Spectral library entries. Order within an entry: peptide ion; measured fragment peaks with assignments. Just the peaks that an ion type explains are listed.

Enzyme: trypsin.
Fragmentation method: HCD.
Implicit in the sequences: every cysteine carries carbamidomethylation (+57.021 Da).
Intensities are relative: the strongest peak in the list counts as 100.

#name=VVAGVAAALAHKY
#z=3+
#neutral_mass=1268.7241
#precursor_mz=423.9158
110.071 : 24 [imm. H]
115.087 : 6 [internal-AA-CO]
129.066 : 5 [internal-AG]
129.102 : 38 [internal-GV-CO]
136.076 : 13 [imm. Y]
143.081 : 7 [internal-AA]
143.118 : 19 [internal-VA-CO]
157.097 : 8 [internal-GV]
157.133 : 6 [internal-AL-CO]
171.113 : 11 [internal-VA]
171.149 : 100 [a2]
182.081 : 4 [y1]
185.128 : 4 [internal-AL]
199.144 : 28 [b2]
209.103 : 7 [internal-AH]
214.118 : 4 [internal-AAA]
228.134 : 39 [internal-VAG]
242.149 : 3 [internal-VAA]
251.125 : 18 [y4-NH3++]
266.161 : 16 [internal-HK]
299.171 : 13 [internal-AGVA]
299.207 : 6 [a4]
310.176 : 12 [y2]
322.187 : 5 [internal-LAH]
327.203 : 5 [b4]
337.196 : 6 [internal-AHK]
393.222 : 4 [internal-ALAH]
447.234 : 14 [y3]
450.281 : 3 [internal-LAHK]
500.783 : 3 [y10++]
518.270 : 9 [y4]
631.356 : 7 [y5]
702.391 : 12 [y6]
773.429 : 14 [y7]
844.467 : 20 [y8]
END
Reliability: 0.99